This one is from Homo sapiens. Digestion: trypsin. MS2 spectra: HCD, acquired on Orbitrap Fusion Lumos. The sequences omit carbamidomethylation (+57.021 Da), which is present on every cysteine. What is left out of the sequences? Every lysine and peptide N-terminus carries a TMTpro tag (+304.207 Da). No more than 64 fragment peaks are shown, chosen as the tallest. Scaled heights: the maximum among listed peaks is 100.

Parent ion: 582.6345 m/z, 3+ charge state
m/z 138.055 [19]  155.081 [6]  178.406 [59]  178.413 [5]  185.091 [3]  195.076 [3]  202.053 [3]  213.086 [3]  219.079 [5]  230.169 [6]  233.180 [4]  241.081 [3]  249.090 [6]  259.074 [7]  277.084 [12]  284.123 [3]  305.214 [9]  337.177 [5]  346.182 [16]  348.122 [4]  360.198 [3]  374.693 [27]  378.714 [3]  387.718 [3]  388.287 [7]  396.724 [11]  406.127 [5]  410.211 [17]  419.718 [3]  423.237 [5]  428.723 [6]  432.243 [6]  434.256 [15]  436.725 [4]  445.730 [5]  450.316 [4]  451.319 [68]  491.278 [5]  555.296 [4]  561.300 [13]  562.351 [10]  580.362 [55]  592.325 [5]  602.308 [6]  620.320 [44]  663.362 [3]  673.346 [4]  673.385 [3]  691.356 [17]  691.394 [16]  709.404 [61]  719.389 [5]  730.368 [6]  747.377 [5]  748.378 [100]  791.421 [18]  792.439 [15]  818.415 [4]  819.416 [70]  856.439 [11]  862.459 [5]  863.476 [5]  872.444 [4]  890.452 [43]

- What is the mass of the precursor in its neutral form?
  1744.882 Da, which is the difference m/z − 1.00728 multiplied by 3.

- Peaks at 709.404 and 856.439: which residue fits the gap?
  Measured gap 147.035 versus residue mass 147.035: a match to methionine (M) with oxidation.

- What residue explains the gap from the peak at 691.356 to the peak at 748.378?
  The match is glycine (G): gap 57.022, residue mass 57.021.

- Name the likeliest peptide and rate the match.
  EGEAGAAM[Oxidation]EEK
Confidence: 0.99

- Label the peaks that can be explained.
  219.079 (int AM[Oxidation]); 249.090 (int M[Oxidation]E-CO); 259.074 (int M[Oxidation]E-H2O); 277.084 (int M[Oxidation]E); 305.214 (intact tag); 348.122 (int AM[Oxidation]E); 396.724 (y4-CH4SO^2); 406.127 (int M[Oxidation]EE); 419.718 (y4-H2O^2); 428.723 (y4^2); 434.256 (b1); 451.319 (y1); 491.278 (b2); 561.300 (prec-CH4SO^3); 562.351 (y2-H2O); 580.362 (y2); 592.325 (a3); 602.308 (b3-H2O); 620.320 (b3); 663.362 (a4); 673.346 (b4-H2O); 691.356 (b4); 691.394 (y3-H2O); 709.404 (y3); 730.368 (b5-H2O); 748.378 (b5); 791.421 (a6); 792.439 (y4-CH4SO); 819.416 (b6); 856.439 (y4); 862.459 (a7); 863.476 (y5-CH4SO); 872.444 (b7-H2O); 890.452 (b7)

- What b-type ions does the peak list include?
  b1, b2, b3, b4, b5, b6 and b7.